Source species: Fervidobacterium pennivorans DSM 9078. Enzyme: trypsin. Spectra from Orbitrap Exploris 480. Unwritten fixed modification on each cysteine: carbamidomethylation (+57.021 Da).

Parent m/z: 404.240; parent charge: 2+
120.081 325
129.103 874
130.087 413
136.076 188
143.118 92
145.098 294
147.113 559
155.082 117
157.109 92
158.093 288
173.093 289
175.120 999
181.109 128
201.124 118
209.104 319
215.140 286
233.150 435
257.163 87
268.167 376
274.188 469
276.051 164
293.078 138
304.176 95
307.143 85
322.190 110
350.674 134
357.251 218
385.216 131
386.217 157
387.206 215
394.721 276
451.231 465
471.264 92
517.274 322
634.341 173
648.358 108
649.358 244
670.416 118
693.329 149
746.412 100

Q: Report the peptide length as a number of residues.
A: 7 residues.

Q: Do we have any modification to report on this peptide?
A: Modifications to report: none.

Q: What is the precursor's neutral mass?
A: The value is 806.465 Da, the product of (m/z − 1.00728) and 2.

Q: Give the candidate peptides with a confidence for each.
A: HAIEPLK, probability 98%

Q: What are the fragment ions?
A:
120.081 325 ?
129.103 874 y1-H2O
130.087 413 y1-NH3
136.076 188 ?
143.118 92 ?
145.098 294 ?
147.113 559 y1
155.082 117 ?
157.109 92 ?
158.093 288 ?
173.093 289 ?
175.120 999 ?
181.109 128 a2
201.124 118 ?
209.104 319 b2
215.140 286 ?
233.150 435 ?
257.163 87 ?
268.167 376 ?
274.188 469 ?
276.051 164 ?
293.078 138 ?
304.176 95 b3-H2O
307.143 85 ?
322.190 110 b3
350.674 134 ?
357.251 218 y3
385.216 131 ?
386.217 157 ?
387.206 215 ?
394.721 276 ?
451.231 465 b4
471.264 92 ?
517.274 322 ?
634.341 173 ?
648.358 108 ?
649.358 244 ?
670.416 118 y6
693.329 149 ?
746.412 100 ?